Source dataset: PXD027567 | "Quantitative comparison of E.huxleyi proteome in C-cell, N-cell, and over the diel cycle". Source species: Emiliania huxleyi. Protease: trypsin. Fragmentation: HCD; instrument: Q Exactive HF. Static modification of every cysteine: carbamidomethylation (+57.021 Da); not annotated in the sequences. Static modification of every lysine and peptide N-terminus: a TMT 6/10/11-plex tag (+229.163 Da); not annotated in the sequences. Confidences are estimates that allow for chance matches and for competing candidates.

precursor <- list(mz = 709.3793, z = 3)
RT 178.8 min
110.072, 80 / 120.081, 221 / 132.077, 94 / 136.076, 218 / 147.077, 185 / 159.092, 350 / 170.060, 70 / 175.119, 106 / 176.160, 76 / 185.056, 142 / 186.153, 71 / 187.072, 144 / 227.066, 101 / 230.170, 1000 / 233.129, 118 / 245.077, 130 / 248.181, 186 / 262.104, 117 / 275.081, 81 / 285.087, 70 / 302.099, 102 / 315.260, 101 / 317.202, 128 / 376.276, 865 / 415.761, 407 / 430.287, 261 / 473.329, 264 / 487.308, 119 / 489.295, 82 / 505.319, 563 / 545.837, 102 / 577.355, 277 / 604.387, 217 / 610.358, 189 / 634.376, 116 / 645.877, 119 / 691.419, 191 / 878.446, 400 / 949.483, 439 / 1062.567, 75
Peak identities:
y1 376.28
y2 505.32
y3 604.39
y4 691.42
b1 317.20
b2 430.29
b3 577.36
b4 634.38
b6 878.45
b7 949.48
b8 1062.57
y2-H2O 487.31
internal-GE 187.07
internal-ED-H2O 227.07
internal-ED 245.08
internal-NC 275.08
internal-GED 302.10
immonium F 120.08
intact tag 230.17
Best candidate: SIFGEDALVNCSVEK, almost certain, 99%
Modified residues: only the fixed ones
Chemical formula: C87[13C]8H154N20[15N]2O30S
Precursor error: +1.4 ppm
Bond coverage: 11 of 14
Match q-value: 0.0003
Source protein: Coatomer subunit beta (COPB1-1b, R1DV67)
Location: 897-911
Protein's organism: Emiliania huxleyi